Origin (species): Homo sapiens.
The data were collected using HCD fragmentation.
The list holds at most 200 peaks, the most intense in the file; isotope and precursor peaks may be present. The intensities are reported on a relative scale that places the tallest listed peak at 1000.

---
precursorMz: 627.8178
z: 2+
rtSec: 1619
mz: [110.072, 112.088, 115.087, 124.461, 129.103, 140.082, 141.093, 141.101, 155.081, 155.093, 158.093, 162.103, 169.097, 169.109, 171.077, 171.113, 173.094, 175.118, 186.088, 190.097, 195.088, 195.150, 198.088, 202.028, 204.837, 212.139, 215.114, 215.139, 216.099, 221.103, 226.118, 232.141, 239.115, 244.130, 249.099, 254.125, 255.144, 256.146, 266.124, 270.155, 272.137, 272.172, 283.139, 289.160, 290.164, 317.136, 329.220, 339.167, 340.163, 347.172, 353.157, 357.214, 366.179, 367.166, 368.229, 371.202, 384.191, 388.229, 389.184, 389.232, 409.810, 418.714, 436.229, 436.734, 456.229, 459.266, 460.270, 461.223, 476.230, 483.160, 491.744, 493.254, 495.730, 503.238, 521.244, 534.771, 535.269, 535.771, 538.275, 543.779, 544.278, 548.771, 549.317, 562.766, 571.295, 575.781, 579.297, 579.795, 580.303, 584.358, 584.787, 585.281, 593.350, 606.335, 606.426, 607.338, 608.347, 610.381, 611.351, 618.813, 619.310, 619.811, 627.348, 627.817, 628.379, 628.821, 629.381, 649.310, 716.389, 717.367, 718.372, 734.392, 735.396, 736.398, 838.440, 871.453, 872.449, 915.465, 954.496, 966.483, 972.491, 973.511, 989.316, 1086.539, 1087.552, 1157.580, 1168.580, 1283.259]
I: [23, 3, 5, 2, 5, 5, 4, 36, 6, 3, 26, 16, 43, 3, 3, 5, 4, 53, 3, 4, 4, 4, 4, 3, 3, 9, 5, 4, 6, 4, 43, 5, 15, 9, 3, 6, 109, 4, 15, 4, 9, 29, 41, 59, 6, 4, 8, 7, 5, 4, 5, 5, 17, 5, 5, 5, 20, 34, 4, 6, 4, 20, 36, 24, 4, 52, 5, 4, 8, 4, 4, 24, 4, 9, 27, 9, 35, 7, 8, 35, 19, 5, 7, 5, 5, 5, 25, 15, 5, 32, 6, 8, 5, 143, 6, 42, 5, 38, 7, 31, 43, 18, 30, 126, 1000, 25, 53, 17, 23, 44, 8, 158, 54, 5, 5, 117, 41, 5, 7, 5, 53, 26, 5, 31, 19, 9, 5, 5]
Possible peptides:
1) PANTHQFAVGGR - near certain, 99%
Modifications: none; Calculated mass: 1253.6265 Da; Error: -4.4 ppm; Cleavages seen: 11 of 11; Order taken from the database: none
Peak labels:
y1	175.118
y2	232.141
y3	289.160
y4	388.229
y5	459.266
y6	606.335
y7	734.392
y8	871.453
y8^2+	436.229
y9	972.491
y10	1086.539
y10^2+	543.779
y11	1157.580
y11^2+	579.297
b2	169.097
b3	283.139
b4	384.191
b5	521.244
b6	649.310
b9	966.483
y1-NH3	158.093
y2-NH3	215.114
y3-NH3	272.137
y4-NH3	371.202
y7-NH3	717.367
y9-H2O	954.496
y10-H2O^2+	534.771
y10-NH3^2+	535.269
b4-H2O	366.179
b4-NH3	367.166
b5-H2O	503.238
a2	141.101
a3	255.144
a5	493.254
prec-H2O^2+	618.813
prec-NH3^2+	619.310
prec^2+	627.817
internal AV	171.113
internal AN	186.088
internal NT-H2O	198.088
internal NT	216.099
internal TH-H2O	221.103
internal TH	239.115
internal HQ	266.124
internal QFA	347.172
internal NTH	353.157
imm. H	110.072
imm. R-NH3	112.088
a3 iso1	256.146
y3 iso1	290.164
y4 iso1	389.232
y8^2+ iso1	436.734
y5 iso1	460.270
y10-NH3^2+ iso1	535.771
y10^2+ iso1	544.278
y11^2+ iso1	579.795
y6 iso1	607.338
prec-NH3^2+ iso1	619.811
y7-NH3 iso1	718.372
y7 iso1	735.396
y7 iso2	736.398
y8 iso1	872.449
y10 iso1	1087.552